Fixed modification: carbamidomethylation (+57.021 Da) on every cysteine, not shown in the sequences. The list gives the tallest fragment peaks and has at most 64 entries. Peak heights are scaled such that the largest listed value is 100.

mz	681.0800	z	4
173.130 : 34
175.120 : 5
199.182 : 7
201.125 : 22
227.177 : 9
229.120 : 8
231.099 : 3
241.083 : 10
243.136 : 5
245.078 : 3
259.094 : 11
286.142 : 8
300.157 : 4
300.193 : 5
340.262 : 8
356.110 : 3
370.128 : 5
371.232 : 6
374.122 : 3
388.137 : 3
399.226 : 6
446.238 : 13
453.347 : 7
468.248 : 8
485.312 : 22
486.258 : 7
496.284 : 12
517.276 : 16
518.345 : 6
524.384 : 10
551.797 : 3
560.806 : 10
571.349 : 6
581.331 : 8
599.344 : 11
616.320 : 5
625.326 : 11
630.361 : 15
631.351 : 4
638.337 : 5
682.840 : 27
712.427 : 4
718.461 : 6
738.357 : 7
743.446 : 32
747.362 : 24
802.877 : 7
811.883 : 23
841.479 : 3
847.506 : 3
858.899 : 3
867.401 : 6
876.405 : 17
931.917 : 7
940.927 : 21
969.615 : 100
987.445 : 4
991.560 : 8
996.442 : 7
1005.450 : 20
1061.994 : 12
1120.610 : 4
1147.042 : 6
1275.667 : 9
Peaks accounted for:
  173.130 a2
  682.840 y12 2+
  747.362 y13 2+
  811.883 y14 2+
  201.125 b2
  940.927 y16 2+
  1005.450 y17 2+
  876.405 y15 2+
  1061.994 y18 2+
  496.284 y9 2+
  625.326 y11 2+
  599.344 b6
  259.094 int EE
  241.083 int EE-H2O
  560.806 y10 2+
  227.177 int II
  286.142 int VEG
  991.560 y9
  229.120 int VE
  581.331 b6-H2O
  468.248 b5-H2O
  802.877 y14-H2O 2+
  738.357 y13-H2O 2+
  486.258 b5
  199.182 int II-CO
  931.917 y16-H2O 2+
  996.442 y17-H2O 2+
  1147.042 y20 2+
  518.345 y4
  718.461 y6
  867.401 y15-H2O 2+
  399.226 int IVEG
  571.349 a6
  243.136 int IE
  616.320 y11-H2O 2+
  370.128 int EEE-H2O
  300.193 b3
  1120.610 y10
  712.427 b7
  300.157 int EGI
  231.099 int EE-CO
  245.078 int ED
  847.506 y7
  841.479 b8
  551.797 y10-H2O 2+
  356.110 int EED-H2O
  388.137 int EEE
  374.122 int EED
Leading candidate: SIVEGIIEEEEEDEEGSESISKRK (90%)
Modified residues: none; Formula: C112H185N29O49; Calculated monoisotopic mass: 2720.2876 Da; Error: +1.2 ppm; Explained intensity: 63%; Bond coverage: 17 of 23; Measured neutral mass: 2720.291 Da

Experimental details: Sample: Homo sapiens. Enzyme used for proteolysis: trypsin. Fragmentation method: HCD.